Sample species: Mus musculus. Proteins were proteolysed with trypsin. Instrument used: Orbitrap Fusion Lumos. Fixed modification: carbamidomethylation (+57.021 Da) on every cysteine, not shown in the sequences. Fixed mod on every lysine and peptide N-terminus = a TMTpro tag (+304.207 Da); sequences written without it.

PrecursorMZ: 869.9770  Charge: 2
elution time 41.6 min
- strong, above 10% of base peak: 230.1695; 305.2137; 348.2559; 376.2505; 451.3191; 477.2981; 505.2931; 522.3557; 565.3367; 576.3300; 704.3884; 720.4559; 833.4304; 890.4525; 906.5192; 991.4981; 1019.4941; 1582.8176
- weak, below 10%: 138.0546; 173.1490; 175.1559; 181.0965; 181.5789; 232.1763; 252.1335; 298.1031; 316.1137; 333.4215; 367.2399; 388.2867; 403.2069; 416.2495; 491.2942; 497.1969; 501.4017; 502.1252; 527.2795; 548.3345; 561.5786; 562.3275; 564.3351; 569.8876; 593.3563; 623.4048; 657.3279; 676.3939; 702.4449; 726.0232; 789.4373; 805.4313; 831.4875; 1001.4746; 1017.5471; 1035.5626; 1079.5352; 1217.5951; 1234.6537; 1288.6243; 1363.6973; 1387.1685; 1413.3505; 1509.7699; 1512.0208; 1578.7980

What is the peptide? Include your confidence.
  AEAQEGEPTAK (99%)

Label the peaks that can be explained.
- 451.3191: y1+
- 522.3557: y2+
- 623.4048: y3+
- 720.4559: y4+
- 906.5192: y6+
- 1035.5626: y7+
- 1234.6537: y9+
- 1363.6973: y10+
- 376.2505: b1+
- 505.2931: b2+
- 576.3300: b3+
- 704.3884: b4+
- 833.4304: b5+
- 890.4525: b6+
- 1019.4941: b7+
- 1217.5951: b9+
- 1288.6243: b10+
- 702.4449: y4-H2O+
- 831.4875: y5-H2O+
- 416.2495: y5-H2O++
- 1017.5471: y7-H2O+
- 1001.4746: b7-H2O+
- 348.2559: a1+
- 477.2981: a2+
- 548.3345: a3+
- 676.3939: a4+
- 805.4313: a5+
- 991.4981: a7+
- 298.1031: internal EGE-H2O
- 316.1137: internal EGE
- 305.2137: intact tag

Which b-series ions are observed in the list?
b1, b2, b3, b4, b5, b6, b7, b9 and b10.

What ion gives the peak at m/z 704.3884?
The ion b4+ accounts for m/z 704.3884: the first 4 residues (AEAQ), charge 1+.